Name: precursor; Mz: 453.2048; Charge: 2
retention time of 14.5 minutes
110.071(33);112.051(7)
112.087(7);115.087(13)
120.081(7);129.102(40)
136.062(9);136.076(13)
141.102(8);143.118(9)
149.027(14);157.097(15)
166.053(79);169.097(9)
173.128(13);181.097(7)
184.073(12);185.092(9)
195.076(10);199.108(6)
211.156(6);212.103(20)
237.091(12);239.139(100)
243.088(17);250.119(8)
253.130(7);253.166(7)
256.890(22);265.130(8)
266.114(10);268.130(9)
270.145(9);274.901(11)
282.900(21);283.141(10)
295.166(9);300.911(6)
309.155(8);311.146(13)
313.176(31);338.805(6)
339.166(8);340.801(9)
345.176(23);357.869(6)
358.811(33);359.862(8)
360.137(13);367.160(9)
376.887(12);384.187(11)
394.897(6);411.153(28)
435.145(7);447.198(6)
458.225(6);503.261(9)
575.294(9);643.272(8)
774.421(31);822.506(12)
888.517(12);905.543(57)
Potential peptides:
#1 NPATPSTAM[Oxidation]	99%
Modified residues: oxidation on M9
Elemental formula: C36H60N10O15S
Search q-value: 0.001
Organism: Homo sapiens
Order taken from the database: N1-P2, P5-T7
Annotated peaks: {"y1": 166.053, "b2-NH3": 195.076, "b2": 212.103, "y2": 237.091, "b3-H2O": 265.130, "b3-NH3": 266.114, "b3": 283.141, "b4-NH3": 367.160, "b4": 384.187, "y5-CH4SO": 458.225}

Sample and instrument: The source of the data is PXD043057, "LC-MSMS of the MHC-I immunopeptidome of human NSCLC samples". Source species: Homo sapiens. Conditions of this sample: material: lung tumor tissue; clinical group: non-small cell lung carcinoma; extract: MHC class I immunoprecipitation (W6/32), eluted peptides. Sample preparation did not include digestion with a protease. The instrument was orbitrap.